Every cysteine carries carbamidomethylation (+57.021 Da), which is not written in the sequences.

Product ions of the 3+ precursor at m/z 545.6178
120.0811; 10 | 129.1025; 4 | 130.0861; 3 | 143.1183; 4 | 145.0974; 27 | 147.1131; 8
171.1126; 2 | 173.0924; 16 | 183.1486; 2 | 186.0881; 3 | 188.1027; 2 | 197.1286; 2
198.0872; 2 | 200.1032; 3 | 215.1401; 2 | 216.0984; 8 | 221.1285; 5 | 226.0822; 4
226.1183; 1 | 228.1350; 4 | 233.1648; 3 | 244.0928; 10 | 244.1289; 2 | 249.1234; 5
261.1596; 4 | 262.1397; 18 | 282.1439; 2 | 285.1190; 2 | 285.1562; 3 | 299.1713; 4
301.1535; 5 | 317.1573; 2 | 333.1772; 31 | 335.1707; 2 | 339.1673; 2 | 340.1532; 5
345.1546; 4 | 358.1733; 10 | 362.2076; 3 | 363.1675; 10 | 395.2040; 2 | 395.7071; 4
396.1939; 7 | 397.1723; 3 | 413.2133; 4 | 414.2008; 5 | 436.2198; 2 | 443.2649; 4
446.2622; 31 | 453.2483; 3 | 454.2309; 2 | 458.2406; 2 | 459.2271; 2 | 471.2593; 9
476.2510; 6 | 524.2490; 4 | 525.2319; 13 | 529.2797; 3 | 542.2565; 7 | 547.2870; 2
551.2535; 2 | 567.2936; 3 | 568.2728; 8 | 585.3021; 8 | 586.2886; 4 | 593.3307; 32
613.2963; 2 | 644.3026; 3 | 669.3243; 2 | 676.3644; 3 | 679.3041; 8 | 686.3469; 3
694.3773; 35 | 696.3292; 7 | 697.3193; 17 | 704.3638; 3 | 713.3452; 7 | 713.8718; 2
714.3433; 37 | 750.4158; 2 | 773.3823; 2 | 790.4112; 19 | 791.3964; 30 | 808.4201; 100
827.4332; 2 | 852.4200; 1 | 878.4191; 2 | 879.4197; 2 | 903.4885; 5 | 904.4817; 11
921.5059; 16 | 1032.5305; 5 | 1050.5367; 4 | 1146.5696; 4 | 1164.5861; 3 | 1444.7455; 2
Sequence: TAQGLNELNTFLADK 0.99
Monoisotopic mass: 1633.8312 Da
Precursor mass error: +0.3 ppm
Bonds covered: 13 of 14
Protein match: Elongation factor 1-beta' (LOC113507643, A0A7E5WZM8)
Taxon: Trichoplusia ni
Residues whose order the peaks leave open: T1-A2
Assignments:
| m/z | ion |
|---|---|
| 120.0811 | imm. F |
| 129.1025 | y1-H2O |
| 130.0861 | y1-NH3 |
| 143.1183 | internal GL-CO |
| 145.0974 | a2 |
| 147.1131 | y1 |
| 171.1126 | internal GL |
| 173.0924 | b2 |
| 186.0881 | internal QG |
| 188.1027 | internal NT-CO |
| 198.0872 | internal NT-H2O |
| 200.1032 | internal AQ |
| 216.0984 | internal NT |
| 221.1285 | internal TF-CO |
| 226.0822 | internal NE-H2O |
| 228.1350 | internal LN |
| 233.1648 | internal FL-CO |
| 244.0928 | internal NE |
| 244.1289 | y2-H2O |
| 249.1234 | internal TF |
| 261.1596 | internal FL |
| 262.1397 | y2 |
| 285.1562 | internal GLN |
| 299.1713 | internal QGL |
| 301.1535 | b3 |
| 333.1772 | y3 |
| 345.1546 | internal NTF-H2O |
| 358.1733 | b4 |
| 362.2076 | internal TFL |
| 363.1675 | internal NTF |
| 395.7071 | y7-H2O++ |
| 413.2133 | internal QGLN |
| 414.2008 | internal GLNE |
| 443.2649 | a5 |
| 446.2622 | y4 |
| 453.2483 | b5-H2O |
| 454.2309 | b5-NH3 |
| 471.2593 | b5 |
| 476.2510 | internal LNTF |
| 567.2936 | b6-H2O |
| 568.2728 | b6-NH3 |
| 585.3021 | b6 |
| 593.3307 | y5 |
| 676.3644 | y6-H2O |
| 686.3469 | a7 |
| 694.3773 | y6 |
| 696.3292 | b7-H2O |
| 697.3193 | b7-NH3 |
| 714.3433 | b7 |
| 790.4112 | y7-H2O |
| 791.3964 | y7-NH3 |
| 808.4201 | y7 |
| 827.4332 | b8 |
| 903.4885 | y8-H2O |
| 904.4817 | y8-NH3 |
| 921.5059 | y8 |
| 1032.5305 | y9-H2O |
| 1050.5367 | y9 |
| 1146.5696 | y10-H2O |
| 1164.5861 | y10 |
| 1444.7455 | y13-H2O |

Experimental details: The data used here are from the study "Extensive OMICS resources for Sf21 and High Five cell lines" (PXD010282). Species in the dataset: Spodoptera frugiperda and Trichoplusia ni. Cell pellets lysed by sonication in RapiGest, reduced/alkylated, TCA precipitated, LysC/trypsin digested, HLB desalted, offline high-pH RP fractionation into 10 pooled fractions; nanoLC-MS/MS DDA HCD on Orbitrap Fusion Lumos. The sample: strain: High Five; material: cells; extract: tryptic peptides, high pH reversed-phase prefractionated; method: MaxQuant Andromeda peak list, HCD FTMS. Enzyme used for proteolysis: trypsin. Peaks come from MaxQuant's processed lists, in which most multiply charged fragments are given as 1+.